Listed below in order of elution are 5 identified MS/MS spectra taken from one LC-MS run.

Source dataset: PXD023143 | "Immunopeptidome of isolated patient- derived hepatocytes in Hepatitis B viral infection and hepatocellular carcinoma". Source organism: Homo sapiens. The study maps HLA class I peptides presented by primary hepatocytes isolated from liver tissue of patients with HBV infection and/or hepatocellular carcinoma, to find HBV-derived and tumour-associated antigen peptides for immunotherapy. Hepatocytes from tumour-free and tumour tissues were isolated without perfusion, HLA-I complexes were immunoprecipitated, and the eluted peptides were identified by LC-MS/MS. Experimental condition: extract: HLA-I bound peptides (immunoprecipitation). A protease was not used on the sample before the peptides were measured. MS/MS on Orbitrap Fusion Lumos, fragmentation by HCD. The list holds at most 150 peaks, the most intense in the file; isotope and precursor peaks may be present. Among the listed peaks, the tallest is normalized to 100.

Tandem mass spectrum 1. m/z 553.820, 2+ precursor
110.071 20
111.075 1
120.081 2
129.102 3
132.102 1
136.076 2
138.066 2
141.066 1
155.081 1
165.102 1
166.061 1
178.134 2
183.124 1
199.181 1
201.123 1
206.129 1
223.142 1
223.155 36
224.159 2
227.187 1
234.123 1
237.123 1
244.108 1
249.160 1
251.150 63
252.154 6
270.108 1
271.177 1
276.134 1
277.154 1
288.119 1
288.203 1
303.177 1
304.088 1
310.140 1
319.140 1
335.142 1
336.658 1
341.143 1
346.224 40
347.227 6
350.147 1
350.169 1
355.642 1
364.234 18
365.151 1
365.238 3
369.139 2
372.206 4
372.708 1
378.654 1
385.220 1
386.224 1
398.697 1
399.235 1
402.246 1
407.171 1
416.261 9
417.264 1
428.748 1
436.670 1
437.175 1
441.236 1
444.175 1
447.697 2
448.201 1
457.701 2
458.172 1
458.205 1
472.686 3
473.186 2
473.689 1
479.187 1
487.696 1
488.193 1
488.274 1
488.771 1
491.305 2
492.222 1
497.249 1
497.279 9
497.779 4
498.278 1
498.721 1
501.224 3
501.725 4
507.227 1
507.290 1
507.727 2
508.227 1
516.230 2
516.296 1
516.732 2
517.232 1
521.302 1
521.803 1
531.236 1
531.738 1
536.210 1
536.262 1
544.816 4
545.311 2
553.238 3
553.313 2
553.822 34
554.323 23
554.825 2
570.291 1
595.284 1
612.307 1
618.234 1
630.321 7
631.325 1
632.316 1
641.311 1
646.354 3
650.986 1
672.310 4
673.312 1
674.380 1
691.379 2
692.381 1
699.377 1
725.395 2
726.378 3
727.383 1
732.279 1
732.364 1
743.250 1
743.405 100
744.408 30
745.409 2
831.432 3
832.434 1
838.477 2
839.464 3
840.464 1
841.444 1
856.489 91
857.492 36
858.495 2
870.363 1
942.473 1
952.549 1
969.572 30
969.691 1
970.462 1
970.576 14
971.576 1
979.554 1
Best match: HLLPTEQRI
Probability correct: 99%
PTMs: none
Measured neutral mass: 1105.625 Da
What each peak is:
743.405	y6
856.489	y7
251.150	b2
346.224	b3-H2O
223.155	a2
857.492	y7 M+1
553.822	prec++
744.408	y6 M+1
969.572	y8
554.323	prec++ M+1
110.071	Imm-H
364.234	b3
970.576	y8 M+1
416.261	y3
252.154	b2 M+1
347.227	b3-H2O M+1
372.206	y6++
544.816	prec-H2O++
365.238	b3 M+1
726.378	y6-NH3
839.464	y7-NH3
646.354	y5
224.159	a2 M+1
858.495	y7 M+2
725.395	y6-H2O
691.379	b6
838.477	y7-H2O
745.409	y6 M+2
554.825	prec++ M+2
417.264	y3 M+1
612.307	int PTEQR
488.274	b8++
372.708	y6++ M+1
727.383	y6-NH3 M+1
488.771	b8++ M+1
428.748	y7++
971.576	y8 M+2
840.464	y7-NH3 M+1
399.235	y3-NH3
132.102	y1
271.177	y2-NH3
692.381	b6 M+1
111.075	Imm-H M+1
288.203	y2
441.236	int LPTE
952.549	y8-NH3

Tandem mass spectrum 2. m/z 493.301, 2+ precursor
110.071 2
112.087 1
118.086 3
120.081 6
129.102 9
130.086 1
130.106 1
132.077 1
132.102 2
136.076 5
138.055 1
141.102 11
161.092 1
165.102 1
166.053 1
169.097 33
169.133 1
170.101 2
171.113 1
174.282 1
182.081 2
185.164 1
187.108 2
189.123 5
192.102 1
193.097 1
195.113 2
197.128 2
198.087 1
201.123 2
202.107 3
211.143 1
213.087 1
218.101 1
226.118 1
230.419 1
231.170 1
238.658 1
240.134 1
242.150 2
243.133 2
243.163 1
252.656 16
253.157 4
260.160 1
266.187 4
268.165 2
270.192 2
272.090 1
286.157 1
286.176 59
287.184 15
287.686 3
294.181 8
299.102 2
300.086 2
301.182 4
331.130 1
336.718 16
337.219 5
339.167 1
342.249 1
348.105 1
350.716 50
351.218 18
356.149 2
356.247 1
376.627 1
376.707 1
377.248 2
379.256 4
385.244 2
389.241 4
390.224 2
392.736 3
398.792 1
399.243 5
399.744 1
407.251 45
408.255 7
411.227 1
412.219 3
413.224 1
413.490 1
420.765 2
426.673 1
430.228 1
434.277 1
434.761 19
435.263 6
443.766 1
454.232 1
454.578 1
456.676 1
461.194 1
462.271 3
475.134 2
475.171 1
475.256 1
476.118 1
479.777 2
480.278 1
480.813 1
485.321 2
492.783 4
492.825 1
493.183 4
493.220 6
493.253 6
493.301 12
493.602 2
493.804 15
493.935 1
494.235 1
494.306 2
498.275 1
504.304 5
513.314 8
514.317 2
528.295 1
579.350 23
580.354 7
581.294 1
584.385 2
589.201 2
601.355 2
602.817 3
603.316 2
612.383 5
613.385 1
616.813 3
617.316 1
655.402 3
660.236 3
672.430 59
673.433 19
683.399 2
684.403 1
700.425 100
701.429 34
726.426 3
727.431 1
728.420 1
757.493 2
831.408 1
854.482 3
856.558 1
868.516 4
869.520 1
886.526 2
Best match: RLHPPVPAV
Probability correct: 99%
PTMs: none
Measured neutral mass: 984.587 Da
What each peak is:
700.425	b6
672.430	a6
286.176	y3
350.716	b6++
407.251	b3
701.429	b6 M+1
169.097	int PA
579.350	y6
673.433	a6 M+1
434.761	b8++
351.218	b6++ M+1
252.656	b4++
493.804	prec++ M+1
493.301	prec++
141.102	int PA-CO
294.181	int PPV
580.354	y6 M+1
408.255	b3 M+1
435.263	b8++ M+1
504.304	b4
189.123	y2
399.243	b7++
379.256	a3
389.241	b3-H2O
253.157	b4++ M+1
868.516	b8
301.182	b5++
118.086	y1
462.271	int PPVPA
683.399	b6-NH3
195.113	int PP
390.224	b3-NH3
110.071	Imm-H
170.101	int PA M+1
197.128	int PV
385.244	y4
494.306	prec++ M+2
268.165	y3-H2O
601.355	b5
270.192	b2
684.403	b6-NH3 M+1
399.744	b7++ M+1
112.087	Imm-R-NH3
869.520	b8 M+1
169.133	int PV-CO
171.113	y2-H2O

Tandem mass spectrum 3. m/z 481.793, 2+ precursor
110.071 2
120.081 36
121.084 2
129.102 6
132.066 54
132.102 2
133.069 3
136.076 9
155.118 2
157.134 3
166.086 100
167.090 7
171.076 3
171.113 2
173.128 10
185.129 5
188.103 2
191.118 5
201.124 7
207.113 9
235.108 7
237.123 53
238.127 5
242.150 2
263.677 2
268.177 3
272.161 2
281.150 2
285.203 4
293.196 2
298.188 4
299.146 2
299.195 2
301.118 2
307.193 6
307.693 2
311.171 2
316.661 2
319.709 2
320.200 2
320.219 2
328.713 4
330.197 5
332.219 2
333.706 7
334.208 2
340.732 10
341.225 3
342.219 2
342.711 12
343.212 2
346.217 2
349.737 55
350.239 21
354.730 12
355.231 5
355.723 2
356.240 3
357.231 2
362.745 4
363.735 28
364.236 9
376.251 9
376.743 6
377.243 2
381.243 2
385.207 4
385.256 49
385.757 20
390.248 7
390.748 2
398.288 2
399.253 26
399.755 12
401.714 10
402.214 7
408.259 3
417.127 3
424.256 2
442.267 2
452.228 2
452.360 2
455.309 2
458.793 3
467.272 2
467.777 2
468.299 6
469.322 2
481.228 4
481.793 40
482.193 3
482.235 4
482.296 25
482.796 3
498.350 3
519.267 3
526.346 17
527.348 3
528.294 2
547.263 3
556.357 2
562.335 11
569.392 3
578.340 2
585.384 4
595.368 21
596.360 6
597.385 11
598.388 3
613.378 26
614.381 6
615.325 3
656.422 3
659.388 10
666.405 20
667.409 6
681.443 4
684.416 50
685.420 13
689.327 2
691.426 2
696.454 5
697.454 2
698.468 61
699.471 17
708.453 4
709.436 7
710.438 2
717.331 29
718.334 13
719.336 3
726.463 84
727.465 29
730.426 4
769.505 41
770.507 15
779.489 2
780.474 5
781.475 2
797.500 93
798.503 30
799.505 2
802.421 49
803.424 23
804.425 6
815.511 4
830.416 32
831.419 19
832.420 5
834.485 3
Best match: KRLGASLAF
Probability correct: 99%
PTMs: none
Measured neutral mass: 961.571 Da
What each peak is:
166.086	y1
797.500	b8
726.463	b7
698.468	a7
237.123	y2
769.505	a8
481.793	prec++
120.081	Imm-F
798.503	b8 M+1
727.465	b7 M+1
363.735	b7++
399.253	b8++
613.378	b6
482.296	prec++ M+1
595.368	b6-H2O
699.471	a7 M+1
526.346	b5
770.507	a8 M+1
354.730	b7-H2O++
399.755	b8++ M+1
173.128	int SL-CO
364.236	b7++ M+1
390.248	b8-H2O++
709.436	b7-NH3
201.124	int SL
167.090	y1 M+1
614.381	b6 M+1
307.193	b6++
185.129	int LA
355.231	b7-H2O++ M+1
238.127	y2 M+1
780.474	b8-NH3
285.203	b2
708.453	b7-H2O
585.384	a6
298.188	b6-H2O++
157.134	int LA-CO
527.348	b5 M+1
268.177	b2-NH3
498.350	a5
834.485	y8
482.796	prec++ M+2
121.084	Imm-F M+1
390.748	b8-H2O++ M+1
710.438	b7-NH3 M+1
781.475	b8-NH3 M+1
263.677	b5++
272.161	int ASL
799.505	b8 M+2
455.309	b4
171.113	int LG
398.288	b3
242.150	int LGA
307.693	b6++ M+1
779.489	b8-H2O

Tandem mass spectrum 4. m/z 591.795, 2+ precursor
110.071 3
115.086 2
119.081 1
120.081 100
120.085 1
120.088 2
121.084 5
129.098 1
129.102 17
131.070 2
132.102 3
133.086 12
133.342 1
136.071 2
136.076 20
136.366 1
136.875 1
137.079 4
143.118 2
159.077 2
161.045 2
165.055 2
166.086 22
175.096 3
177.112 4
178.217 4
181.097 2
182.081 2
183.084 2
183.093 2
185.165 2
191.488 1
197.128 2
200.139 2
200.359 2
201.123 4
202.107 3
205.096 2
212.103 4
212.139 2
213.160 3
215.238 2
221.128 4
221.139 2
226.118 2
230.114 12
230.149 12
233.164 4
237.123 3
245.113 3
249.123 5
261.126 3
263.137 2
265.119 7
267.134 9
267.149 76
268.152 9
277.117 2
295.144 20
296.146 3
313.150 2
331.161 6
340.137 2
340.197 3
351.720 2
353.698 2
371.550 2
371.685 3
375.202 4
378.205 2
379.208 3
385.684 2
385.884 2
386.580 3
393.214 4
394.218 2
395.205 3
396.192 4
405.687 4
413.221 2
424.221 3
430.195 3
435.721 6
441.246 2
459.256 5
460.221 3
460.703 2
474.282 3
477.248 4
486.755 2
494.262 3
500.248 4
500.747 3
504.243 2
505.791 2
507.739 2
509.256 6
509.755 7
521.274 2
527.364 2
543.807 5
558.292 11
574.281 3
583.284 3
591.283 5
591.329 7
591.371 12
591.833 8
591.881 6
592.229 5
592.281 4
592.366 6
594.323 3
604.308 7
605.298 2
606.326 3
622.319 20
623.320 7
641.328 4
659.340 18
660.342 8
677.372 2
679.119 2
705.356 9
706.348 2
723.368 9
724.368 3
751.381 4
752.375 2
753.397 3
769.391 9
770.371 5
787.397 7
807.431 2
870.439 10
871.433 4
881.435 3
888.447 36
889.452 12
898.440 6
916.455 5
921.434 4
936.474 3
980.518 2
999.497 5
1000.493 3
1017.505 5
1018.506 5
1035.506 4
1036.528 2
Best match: FFTQTKYTF
Probability correct: 99%
PTMs: none
Measured neutral mass: 1181.575 Da
What each peak is:
120.081	Imm-F
267.149	a2
888.447	y7
166.086	y1
295.144	b2
136.076	Imm-Y
659.340	y5
230.114	int TQ
230.149	int TK
889.452	y7 M+1
558.292	y4
870.439	y7-H2O
268.152	a2 M+1
267.134	y2
769.391	y6-H2O
660.342	y5 M+1
787.397	y6
509.755	b8++ M+1
265.119	int YT
435.721	y7-H2O++
509.256	b8++
898.440	b7-H2O
331.161	int TQT
770.371	y6-NH3
1017.505	b8
249.123	y2-H2O
1018.506	b8 M+1
121.084	Imm-F M+1
999.497	b8-H2O
916.455	b7
459.256	int TQTK
212.103	int TQ-H2O
396.192	b3
393.214	int TKY
500.248	b8-H2O++
375.202	int TKY-H2O
1035.506	y8
137.079	Imm-Y M+1
641.328	y5-H2O
500.747	b8-H2O++ M+1
296.146	b2 M+1
753.397	b6
430.195	y3
237.123	int YT-CO
583.284	prec-NH3++
494.262	int TKYT
1000.493	b8-H2O M+1
521.274	int QTKY
394.218	int TKY M+1
212.139	int TK-H2O
313.150	int TQT-H2O

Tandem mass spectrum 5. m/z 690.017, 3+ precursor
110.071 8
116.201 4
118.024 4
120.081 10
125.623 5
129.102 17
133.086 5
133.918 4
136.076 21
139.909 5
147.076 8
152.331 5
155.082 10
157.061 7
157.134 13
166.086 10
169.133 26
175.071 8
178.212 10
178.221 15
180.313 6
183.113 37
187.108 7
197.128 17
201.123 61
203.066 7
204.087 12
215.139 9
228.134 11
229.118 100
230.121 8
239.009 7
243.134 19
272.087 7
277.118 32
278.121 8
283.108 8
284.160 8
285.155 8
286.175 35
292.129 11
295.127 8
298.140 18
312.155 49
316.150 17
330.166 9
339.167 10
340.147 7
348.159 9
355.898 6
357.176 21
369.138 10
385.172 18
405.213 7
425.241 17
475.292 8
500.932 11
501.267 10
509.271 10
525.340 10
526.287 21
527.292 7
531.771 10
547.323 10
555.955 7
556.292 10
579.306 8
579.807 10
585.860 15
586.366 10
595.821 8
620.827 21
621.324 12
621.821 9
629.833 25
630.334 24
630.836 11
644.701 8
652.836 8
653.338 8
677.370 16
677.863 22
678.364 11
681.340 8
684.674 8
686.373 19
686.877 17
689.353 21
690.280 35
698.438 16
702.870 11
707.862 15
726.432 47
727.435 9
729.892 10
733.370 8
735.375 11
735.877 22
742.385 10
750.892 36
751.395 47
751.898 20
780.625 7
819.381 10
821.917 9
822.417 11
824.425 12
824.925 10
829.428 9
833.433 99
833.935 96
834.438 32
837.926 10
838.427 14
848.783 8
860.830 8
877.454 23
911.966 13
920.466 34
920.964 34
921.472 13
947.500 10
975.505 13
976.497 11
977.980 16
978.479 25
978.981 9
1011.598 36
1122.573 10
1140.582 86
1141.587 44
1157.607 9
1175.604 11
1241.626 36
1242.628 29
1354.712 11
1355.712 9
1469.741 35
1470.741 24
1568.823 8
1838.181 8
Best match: LDSSPVDLTPRPGSHTIEF
Probability correct: 99%
PTMs: none
Measured neutral mass: 2067.029 Da
What each peak is:
229.118	b2
833.433	y15++
833.935	y15++ M+1
1140.582	y10
201.123	a2
312.155	int PVD
1141.587	y10 M+1
1241.626	y11
1469.741	y13
920.964	y17++ M+1
920.466	y17++
277.118	y2-H2O
834.438	y15++ M+2
1242.628	y11 M+1
978.479	y18++ M+1
1470.741	y13 M+1
677.863	y12++
526.287	int PVDLT
385.172	b4-H2O
298.140	b3-H2O
425.241	int PVDL
316.150	b3
977.980	y18++
921.472	y17++ M+2
824.425	y15-H2O++
678.364	y12++ M+1
1354.712	y12
735.375	y13++
822.417	b16-H2O++ M+1
120.081	Imm-F
824.925	y15-H2O++ M+1
166.086	y1
1122.573	y10-H2O
1355.712	y12 M+1
978.981	y18++ M+2
330.166	int DLT
821.917	b16-H2O++
295.127	y2
284.160	int SPV
278.121	y2-H2O M+1
230.121	b2 M+1
110.071	Imm-H
527.292	int PVDLT M+1